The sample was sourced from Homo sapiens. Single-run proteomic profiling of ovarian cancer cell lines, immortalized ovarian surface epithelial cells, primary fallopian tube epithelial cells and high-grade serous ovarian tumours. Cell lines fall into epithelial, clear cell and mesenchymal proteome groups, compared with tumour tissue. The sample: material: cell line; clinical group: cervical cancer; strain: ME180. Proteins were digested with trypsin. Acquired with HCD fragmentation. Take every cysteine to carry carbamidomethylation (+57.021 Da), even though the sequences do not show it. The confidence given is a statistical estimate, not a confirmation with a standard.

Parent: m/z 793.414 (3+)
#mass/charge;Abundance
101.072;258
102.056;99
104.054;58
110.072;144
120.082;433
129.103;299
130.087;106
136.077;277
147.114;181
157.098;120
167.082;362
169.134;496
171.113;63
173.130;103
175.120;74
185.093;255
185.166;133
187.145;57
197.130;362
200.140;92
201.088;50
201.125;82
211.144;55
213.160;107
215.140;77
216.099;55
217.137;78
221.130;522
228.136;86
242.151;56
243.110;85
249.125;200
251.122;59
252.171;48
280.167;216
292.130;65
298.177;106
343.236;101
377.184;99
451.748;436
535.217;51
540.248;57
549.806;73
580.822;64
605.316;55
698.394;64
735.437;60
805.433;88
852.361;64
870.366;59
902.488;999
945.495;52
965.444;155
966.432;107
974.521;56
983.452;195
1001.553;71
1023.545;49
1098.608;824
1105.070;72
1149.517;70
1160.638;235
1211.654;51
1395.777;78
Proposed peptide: TFQYQDSLPSLPVPSLEESLK
Estimated confidence: very high
Also possible: -
Elemental formula: C108H168N24O36 | Calculated mass: 2377.2053 Da
Ion assignments: 101.072 = imm(Q); 102.056 = imm(E); 120.082 = imm(F); 129.103 = y1-H2O; 130.087 = y1-NH3; 136.077 = imm(Y); 147.114 = y1; 157.098 = int. PS-CO; 167.082 = int. PS-H2O; 169.134 = int. PV-CO; 173.130 = int. SL-CO; 185.093 = int. PS; 197.130 = int. PV; 201.125 = int. SL; 211.144 = int. LP; 221.130 = a2; 249.125 = b2; 280.167 = int. SLP-H2O; 292.130 = int. QY; 298.177 = int. SLP; 377.184 = b3; 451.748 = y8^2; 535.217 = int. QYQD; 540.248 = b4; 549.806 = y10^2; 605.316 = y5; 698.394 = y13^2; 805.433 = y7; 852.361 = b7-H2O; 870.366 = b7; 902.488 = y8; 965.444 = b8-H2O; 966.432 = b8-NH3; 983.452 = b8; 1001.553 = y9; 1098.608 = y10; 1149.517 = b10-H2O; 1395.777 = y13